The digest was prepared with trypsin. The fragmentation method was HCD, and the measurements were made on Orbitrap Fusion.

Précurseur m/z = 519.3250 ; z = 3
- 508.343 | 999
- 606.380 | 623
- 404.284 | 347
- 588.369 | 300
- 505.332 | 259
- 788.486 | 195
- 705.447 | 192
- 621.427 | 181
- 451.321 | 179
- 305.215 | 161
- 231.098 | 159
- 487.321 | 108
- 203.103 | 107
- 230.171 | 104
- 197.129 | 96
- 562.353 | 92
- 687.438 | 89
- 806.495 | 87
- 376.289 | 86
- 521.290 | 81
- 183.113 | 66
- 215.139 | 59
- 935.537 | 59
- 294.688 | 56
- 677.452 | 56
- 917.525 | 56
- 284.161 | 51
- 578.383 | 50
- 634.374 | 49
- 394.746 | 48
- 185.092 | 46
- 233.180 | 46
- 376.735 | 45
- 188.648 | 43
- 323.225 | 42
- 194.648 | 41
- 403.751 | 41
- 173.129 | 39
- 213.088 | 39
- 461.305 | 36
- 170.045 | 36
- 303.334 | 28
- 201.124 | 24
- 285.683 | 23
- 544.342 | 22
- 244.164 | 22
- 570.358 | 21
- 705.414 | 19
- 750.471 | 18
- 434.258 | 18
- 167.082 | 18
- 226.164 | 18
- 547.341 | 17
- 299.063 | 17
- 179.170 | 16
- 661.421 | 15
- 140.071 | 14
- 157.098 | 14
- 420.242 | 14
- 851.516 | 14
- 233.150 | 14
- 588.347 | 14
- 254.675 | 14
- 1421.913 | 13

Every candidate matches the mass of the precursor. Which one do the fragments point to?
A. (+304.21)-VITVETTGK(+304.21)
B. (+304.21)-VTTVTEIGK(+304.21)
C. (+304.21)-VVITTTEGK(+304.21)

Answer: B ((+304.21)-VTTVTEIGK(+304.21)). Looking at matched b and y ions, we get 6 for A, 13 for B and 6 for C.

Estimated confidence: firm, 99%
Peak annotations: y(2)+ = 508.343; b(3)+ = 606.380; b(1)+ = 404.284; b(3)-H2O+ = 588.369; b(2)+ = 505.332; b(5)-H2O+ = 788.486; b(4)+ = 705.447; y(3)+ = 621.427; y(1)+ = 451.321; whole tag = 305.215; internal-TE = 231.098; b(2)-H2O+ = 487.321; internal-TT = 203.103; b(4)-H2O+ = 687.438; b(5)+ = 806.495; a(1)+ = 376.289; internal-TV-H2O = 183.113; b(6)+ = 935.537; a(4)+ = 677.452; b(6)-H2O+ = 917.525; a(3)+ = 578.383; internal-TT-H2O = 185.092; internal-TV-CO = 173.129; internal-TE-H2O = 213.088; internal-TV = 201.124; y(4)+ = 750.471; y(1)++ = 226.164; y(5)+ = 851.516; y(2)++ = 254.675